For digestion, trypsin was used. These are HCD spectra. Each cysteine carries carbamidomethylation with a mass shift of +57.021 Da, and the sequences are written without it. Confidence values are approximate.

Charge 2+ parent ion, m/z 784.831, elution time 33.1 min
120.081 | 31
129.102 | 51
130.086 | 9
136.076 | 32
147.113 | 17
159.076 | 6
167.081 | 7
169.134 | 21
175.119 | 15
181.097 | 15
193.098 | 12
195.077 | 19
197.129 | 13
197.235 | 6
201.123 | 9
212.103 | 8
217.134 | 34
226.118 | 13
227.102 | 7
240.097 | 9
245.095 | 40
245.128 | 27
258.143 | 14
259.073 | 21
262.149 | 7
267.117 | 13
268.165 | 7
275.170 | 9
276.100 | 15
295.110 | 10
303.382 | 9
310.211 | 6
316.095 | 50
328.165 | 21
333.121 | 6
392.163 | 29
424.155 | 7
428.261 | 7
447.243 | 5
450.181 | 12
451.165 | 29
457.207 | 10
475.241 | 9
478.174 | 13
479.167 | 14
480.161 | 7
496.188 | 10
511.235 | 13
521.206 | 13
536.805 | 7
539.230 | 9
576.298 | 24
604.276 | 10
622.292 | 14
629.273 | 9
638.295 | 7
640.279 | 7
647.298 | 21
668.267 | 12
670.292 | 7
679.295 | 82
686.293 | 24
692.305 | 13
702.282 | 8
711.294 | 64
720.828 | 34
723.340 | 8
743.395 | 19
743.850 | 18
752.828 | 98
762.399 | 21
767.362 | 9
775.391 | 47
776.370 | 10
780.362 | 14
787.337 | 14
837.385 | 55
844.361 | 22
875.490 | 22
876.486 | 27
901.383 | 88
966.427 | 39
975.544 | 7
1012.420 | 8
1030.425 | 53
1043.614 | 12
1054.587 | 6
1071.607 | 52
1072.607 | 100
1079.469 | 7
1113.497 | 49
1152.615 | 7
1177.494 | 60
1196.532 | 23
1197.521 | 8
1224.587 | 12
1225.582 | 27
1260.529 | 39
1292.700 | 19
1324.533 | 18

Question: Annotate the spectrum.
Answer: 120.081 imm. F | 136.076 imm. Y | 175.119 y1 | 217.134 a2 | 245.128 b2 | 262.149 y2 | 328.165 b3-CH4SO | 392.163 b3 | 424.155 internal M(ox)FE | 511.235 a4 | 521.206 internal PM(ox)FE | 539.230 b4 | 604.276 b5-CH4SO | 622.292 y6-CH4SO | 629.273 y5 | 640.279 a5 | 668.267 b5 | 679.295 y13-CH4SO 2+ | 686.293 y6 | 702.282 y13-H2O 2+ | 711.294 y13 2+ | 723.340 y7-CH4SO | 752.828 precursor-CH4SO 2+ | 780.362 y8-CH4SO | 787.337 y7 | 837.385 y9-CH4SO | 844.361 y8 | 901.383 y9 | 966.427 y10-CH4SO | 1012.420 y10-H2O | 1030.425 y10 | 1113.497 y11-CH4SO | 1177.494 y11 | 1260.529 y12-CH4SO | 1324.533 y12

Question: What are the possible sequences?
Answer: FPM(ox)FEGGTGGYM(ox)SR, 99%
Apparently also in the isolation window: QM(ox)GYPVLSVTAEQK, 2+, precursor 783.90. Ions: 147.113 y1 | 275.170 y2 | 276.100 b2 | 333.121 b3 | 496.188 b4 | 576.298 y5 | 692.305 b6 | 762.399 y7 | 1071.607 y10